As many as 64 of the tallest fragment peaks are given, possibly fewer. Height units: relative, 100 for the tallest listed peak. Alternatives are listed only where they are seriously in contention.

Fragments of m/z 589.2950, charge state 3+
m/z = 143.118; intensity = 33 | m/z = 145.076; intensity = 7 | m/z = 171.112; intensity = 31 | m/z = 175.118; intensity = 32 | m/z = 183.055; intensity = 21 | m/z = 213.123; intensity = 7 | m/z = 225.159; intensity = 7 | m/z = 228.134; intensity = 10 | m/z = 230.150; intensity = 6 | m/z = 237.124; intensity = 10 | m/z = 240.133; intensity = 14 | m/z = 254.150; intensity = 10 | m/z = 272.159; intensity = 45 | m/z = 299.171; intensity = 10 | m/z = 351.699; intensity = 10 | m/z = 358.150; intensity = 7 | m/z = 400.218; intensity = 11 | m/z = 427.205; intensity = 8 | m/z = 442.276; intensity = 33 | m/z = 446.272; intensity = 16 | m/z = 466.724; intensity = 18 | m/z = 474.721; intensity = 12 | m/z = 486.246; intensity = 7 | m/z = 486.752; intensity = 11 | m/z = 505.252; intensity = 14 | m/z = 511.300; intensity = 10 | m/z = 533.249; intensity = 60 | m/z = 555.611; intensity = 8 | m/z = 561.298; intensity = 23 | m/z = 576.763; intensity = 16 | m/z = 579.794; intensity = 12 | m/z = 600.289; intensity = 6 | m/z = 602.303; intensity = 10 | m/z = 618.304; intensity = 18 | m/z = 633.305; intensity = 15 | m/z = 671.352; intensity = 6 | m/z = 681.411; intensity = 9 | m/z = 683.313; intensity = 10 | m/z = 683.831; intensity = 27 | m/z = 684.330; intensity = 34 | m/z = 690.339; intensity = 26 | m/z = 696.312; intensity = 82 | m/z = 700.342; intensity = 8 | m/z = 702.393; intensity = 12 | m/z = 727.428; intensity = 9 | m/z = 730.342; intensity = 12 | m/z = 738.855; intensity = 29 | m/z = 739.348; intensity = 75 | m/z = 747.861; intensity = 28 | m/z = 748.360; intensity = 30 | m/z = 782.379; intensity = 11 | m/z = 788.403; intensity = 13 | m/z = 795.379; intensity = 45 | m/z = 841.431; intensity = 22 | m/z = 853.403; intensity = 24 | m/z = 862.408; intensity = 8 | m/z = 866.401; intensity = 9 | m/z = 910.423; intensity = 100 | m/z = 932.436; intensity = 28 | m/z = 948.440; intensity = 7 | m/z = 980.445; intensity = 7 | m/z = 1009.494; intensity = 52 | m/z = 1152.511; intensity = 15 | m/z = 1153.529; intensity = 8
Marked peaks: 175.118 [y1] | 533.249 [y4] | 696.312 [y5] | 795.379 [y6] | 932.436 [y7] | 466.724 [y7²⁺] | 1152.511 [y9] | 576.763 [y9²⁺] | 633.305 [y10²⁺] | 683.831 [y11²⁺] | 747.861 [y12²⁺] | 272.159 [b2] | 400.218 [b3] | 486.246 [b8²⁺] | 738.855 [y12-H2O²⁺] | 739.348 [y12-NH3²⁺] | 254.150 [b2-H2O] | 143.118 [internal LG-CO] | 171.112 [internal LG] | 358.150 [internal GYH] | 684.330 [y11²⁺ iso1] | 748.360 [y12²⁺ iso1]
Ranked matches: {"[+42.0106]-TKQTLGYHVYPTC[+57.0215]R": "98%"}
Molecular formula: C78H120N22O23S
Precursor error: +0.8 ppm
Intensity explained: 52%
Bond coverage: 9 of 13
Organism: Homo sapiens
Neutral mass: 1764.863 Da

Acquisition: Sampled organism(s): Homo sapiens. Protein amino groups acetylated, ubiquitin removed by USP2 catalytic core, freed lysine amines chemically tagged; ubiquitinated peptides isolated by COFRADIC fractionation; LC-MS/MS on Q Exactive. The sample: run type: fraction series; strain: Jurkat; material: cell lysate; extract: ubiquitinated peptides (COFRADIC enrichment); method: Q Exactive. The peptides come from proteins digested with trypsin. MS/MS fragmentation: HCD.